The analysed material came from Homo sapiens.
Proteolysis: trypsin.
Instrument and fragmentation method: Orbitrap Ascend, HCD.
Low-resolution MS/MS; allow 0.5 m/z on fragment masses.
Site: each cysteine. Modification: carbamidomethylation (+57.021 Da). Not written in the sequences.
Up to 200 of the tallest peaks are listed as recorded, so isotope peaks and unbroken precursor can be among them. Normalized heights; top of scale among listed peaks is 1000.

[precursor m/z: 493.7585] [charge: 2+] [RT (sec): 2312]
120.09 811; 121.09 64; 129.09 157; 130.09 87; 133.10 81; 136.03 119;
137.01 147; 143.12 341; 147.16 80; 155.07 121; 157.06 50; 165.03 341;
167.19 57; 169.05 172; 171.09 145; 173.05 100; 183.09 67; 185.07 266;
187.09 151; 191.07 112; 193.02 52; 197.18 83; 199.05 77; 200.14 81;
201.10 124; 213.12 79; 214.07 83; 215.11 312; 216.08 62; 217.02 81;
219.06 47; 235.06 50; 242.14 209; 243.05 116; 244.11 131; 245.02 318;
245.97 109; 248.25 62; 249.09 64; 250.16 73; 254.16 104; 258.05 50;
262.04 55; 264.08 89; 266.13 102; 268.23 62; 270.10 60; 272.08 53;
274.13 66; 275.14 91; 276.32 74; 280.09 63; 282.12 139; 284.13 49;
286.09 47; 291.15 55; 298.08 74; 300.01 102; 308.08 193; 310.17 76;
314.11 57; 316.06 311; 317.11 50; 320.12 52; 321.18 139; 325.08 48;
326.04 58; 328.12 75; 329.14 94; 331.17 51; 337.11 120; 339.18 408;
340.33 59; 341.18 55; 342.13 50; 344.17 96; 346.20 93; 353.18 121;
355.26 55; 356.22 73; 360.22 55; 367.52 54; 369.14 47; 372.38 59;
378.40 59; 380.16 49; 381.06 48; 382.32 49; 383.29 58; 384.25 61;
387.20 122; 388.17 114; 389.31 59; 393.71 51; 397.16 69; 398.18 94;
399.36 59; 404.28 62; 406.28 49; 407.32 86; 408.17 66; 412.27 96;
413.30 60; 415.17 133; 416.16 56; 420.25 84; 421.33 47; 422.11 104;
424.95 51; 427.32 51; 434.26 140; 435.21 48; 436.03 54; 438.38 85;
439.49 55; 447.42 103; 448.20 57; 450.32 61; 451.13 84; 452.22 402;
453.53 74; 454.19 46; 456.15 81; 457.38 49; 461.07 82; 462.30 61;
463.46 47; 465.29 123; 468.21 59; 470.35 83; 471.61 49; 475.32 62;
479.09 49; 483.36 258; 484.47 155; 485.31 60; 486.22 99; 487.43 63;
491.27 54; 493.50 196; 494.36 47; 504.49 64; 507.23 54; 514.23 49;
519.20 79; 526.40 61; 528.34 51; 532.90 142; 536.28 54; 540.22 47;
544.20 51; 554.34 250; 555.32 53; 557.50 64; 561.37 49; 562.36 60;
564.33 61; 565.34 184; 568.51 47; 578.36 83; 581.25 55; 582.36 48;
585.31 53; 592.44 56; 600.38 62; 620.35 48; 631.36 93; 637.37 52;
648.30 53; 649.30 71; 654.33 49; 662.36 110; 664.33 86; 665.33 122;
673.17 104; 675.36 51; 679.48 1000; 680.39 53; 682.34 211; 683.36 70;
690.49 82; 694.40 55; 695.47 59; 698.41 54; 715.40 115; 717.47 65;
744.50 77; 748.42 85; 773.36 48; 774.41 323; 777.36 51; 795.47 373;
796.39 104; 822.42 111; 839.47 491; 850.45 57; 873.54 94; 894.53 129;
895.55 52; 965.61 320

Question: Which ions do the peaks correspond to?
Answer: [(185.07, "y1"), (282.12, "y2"), (339.18, "y3"), (452.22, "y4"), (565.34, "y5"), (679.48, "y6"), (839.47, "y7"), (420.25, "y7++"), (308.08, "b2"), (422.11, "b3"), (648.30, "b5"), (321.18, "y3-H2O"), (662.36, "y6-NH3"), (822.42, "y7-NH3"), (280.09, "a2"), (680.39, "y6 isotope")]

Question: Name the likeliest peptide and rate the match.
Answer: FCNLIGPR[Label:13C(6)15N(4)]
Assignment confidence: 99%